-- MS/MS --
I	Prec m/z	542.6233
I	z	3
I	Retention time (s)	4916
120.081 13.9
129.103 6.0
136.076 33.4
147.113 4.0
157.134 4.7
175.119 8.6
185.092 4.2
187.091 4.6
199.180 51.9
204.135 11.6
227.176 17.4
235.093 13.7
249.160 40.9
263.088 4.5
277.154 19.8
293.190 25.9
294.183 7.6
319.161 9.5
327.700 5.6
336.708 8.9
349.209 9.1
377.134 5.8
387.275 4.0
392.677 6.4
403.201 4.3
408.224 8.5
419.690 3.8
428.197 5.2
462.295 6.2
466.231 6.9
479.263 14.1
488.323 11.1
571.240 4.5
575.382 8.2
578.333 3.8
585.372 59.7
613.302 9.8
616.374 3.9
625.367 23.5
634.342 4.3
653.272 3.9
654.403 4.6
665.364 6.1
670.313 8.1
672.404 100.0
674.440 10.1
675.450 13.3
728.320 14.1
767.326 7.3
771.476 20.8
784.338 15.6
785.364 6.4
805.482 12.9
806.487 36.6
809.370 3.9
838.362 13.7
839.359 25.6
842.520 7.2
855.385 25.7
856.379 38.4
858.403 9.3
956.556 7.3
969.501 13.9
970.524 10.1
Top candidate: LC[Methylthio]NPPVNAVSPTVIR [very strong]
Monoisotopic mass: 1624.8429 Da; Precursor error: +3.2 ppm; Intensity explained: 47%; Backbone bonds with an ion: 11 of 14; From protein: Peroxisomal bifunctional enzyme (Ehhadh, P07896); Neutral mass: 1624.848 Da
Fragment ions: y6 672.404; y5 585.372; y5²⁺ 293.190; b8 855.385; y12²⁺ 625.367; y7 771.476; b7 784.338; internal PPVNA 479.263; b8-NH3 838.362; a2 235.093; y4 488.323; y6²⁺ 336.708; y1 175.119; internal NPPV 408.224; b6 670.313; internal PPV 294.183; b7-NH3 767.326; y9 956.556; y8 842.520; b3 377.134; y6-H2O²⁺ 327.700; y6-H2O 654.403; b5 571.240; b2 263.088; internal SP 185.092; y3 387.275; b6-NH3 653.272; internal PPVNAV 578.333

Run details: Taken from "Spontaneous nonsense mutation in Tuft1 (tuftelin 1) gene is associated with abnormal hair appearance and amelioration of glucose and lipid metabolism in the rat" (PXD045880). Species of origin: Rattus norvegicus. Conditions of this sample: strain: BXH6 recombinant inbred; material: liver; genotype: wild type. The digesting enzyme was trypsin. Note that the data were acquired on Orbitrap Exploris 480 with HCD fragmentation.